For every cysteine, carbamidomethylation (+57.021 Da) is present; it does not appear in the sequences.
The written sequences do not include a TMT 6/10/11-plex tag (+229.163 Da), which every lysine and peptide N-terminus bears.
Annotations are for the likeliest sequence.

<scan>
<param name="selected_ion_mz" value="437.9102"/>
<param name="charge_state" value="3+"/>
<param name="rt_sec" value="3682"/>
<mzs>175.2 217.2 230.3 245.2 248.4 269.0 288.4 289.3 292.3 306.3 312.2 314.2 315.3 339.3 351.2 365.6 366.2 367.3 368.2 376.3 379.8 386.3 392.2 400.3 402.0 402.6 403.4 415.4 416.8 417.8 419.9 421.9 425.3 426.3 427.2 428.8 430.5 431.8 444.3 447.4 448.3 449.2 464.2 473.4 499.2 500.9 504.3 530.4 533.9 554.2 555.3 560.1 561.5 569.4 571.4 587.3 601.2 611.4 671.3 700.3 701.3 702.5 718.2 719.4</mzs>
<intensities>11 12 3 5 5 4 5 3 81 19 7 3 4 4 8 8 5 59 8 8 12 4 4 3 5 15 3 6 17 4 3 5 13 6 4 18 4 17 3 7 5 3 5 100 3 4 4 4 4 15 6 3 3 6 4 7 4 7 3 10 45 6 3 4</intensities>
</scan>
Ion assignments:
- y1 +R, 175.2
- y2 +H, 312.2
- y3 +L, 425.3
- y4 +E, 554.2
- y5 +F, 701.3
- y5++, 351.2
- y7++ +PF, 473.4
- b1 +H, 367.3
- b2 +P, 464.2
- b3 +F, 611.4
- b3++, 306.3
- b4++ +F, 379.8
- a1, 339.3
- b1 iso1, 368.2
- y4 iso1, 555.3
- y5 iso1, 702.5
Proposed peptide: HPFFELHR
Estimated probability: 0.99
Theoretical neutral mass: 1310.7087 Da; From protein: non-specific serine/threonine protein kinase (PAPYR_1195, A0ABQ8UVB0); Taxon: Paratrimastix pyriformis

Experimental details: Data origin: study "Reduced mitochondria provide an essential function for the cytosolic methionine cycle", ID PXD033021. Sample from Paratrimastix pyriformis. The sample: material: cells; tmt channels: differential centrifugation subcellular fractions (LOPIT). For digestion, trypsin was used. Run on Orbitrap Fusion, fragmented with CID. Fragment tolerance: 0.5 m/z.